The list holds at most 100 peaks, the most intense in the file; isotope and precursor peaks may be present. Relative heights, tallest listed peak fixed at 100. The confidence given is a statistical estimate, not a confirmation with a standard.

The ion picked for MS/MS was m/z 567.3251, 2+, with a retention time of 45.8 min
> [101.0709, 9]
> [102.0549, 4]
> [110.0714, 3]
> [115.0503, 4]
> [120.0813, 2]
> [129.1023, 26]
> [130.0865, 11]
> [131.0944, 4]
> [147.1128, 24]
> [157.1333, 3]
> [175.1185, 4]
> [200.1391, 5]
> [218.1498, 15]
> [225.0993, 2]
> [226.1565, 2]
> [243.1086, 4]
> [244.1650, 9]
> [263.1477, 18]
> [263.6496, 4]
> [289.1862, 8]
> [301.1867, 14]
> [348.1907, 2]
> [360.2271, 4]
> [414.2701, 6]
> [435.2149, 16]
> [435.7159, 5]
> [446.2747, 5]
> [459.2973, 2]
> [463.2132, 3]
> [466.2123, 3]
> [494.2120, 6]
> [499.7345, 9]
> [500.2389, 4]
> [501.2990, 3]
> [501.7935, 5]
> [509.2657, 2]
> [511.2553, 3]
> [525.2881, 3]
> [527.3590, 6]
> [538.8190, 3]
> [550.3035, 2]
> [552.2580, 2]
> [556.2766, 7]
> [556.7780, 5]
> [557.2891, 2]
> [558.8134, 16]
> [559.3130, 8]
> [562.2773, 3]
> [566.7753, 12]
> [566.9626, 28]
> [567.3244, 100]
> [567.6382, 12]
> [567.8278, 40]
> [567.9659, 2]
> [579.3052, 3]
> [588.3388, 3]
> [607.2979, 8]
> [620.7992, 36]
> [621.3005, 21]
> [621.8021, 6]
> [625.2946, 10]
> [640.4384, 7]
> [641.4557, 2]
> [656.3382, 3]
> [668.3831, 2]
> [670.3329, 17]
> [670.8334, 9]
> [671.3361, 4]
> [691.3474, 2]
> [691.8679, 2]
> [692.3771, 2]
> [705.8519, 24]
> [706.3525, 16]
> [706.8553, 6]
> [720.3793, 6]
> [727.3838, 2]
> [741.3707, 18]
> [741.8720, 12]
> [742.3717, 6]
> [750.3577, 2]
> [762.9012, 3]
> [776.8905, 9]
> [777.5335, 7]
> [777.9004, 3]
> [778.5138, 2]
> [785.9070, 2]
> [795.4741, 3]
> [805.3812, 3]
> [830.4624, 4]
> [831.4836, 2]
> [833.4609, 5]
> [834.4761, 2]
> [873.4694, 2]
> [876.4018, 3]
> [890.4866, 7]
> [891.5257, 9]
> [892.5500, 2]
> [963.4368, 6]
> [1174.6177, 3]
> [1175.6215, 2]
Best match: GGQNHILLGPK
Chance of being right: 99%
Modified residues: none
Error: +0.3 ppm
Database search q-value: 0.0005
Measured neutral mass: 1132.636 Da
Cleavage: one end was not made by the enzyme
Peak identities: 147.1128 [y1], 244.1650 [y2], 301.1867 [y3], 414.2701 [y4], 527.3590 [y5], 640.4384 [y6], 446.2747 [y8^2], 538.8190 [y10^2], 115.0503 [b2], 243.1086 [b3], 494.2120 [b5], 607.2979 [b6], 720.3793 [b7], 833.4609 [b8], 890.4866 [b9], 129.1023 [y1-18], 130.0865 [y1-17], 226.1565 [y2-18], 501.7935 [y9-17^2], 225.0993 [b3-18], 873.4694 [b9-17], 466.2123 [a5], 558.8134 [precursor-17^2], 567.3244 [precursor^2], 101.0709 [imm. Q], 110.0714 [imm. H], 559.3130 [precursor-17^2 isotope], 567.8278 [precursor^2 isotope]

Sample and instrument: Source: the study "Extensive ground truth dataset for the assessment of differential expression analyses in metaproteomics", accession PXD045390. Proteolytic enzyme: trypsin. Mass spectrometer Orbitrap Exploris 480, fragmentation HCD.